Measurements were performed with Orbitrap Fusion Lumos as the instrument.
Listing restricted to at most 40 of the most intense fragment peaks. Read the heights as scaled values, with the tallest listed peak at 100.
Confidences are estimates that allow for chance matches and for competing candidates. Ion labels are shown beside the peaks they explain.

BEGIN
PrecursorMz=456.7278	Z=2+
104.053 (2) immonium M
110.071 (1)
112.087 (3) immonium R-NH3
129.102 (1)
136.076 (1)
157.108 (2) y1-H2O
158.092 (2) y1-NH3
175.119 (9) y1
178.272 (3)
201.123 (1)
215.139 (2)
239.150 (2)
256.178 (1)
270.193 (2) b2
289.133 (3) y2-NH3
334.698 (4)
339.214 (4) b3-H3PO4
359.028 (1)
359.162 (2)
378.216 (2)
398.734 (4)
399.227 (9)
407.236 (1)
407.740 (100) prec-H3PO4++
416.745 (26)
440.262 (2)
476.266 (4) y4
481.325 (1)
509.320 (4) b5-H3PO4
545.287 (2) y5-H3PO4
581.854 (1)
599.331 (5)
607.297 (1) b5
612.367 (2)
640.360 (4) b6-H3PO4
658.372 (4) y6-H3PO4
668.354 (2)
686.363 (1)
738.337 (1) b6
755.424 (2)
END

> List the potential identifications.
#1 RLS(+79.97)GIMR, confident

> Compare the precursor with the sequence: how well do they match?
-0.2 ppm, based on a calculated m/z of 456.7279.

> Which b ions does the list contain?
b2, b5 and b6.

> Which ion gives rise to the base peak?
The annotation at m/z 407.740 is prec-H3PO4++, which stands for the whole peptide after loss of phosphoric acid.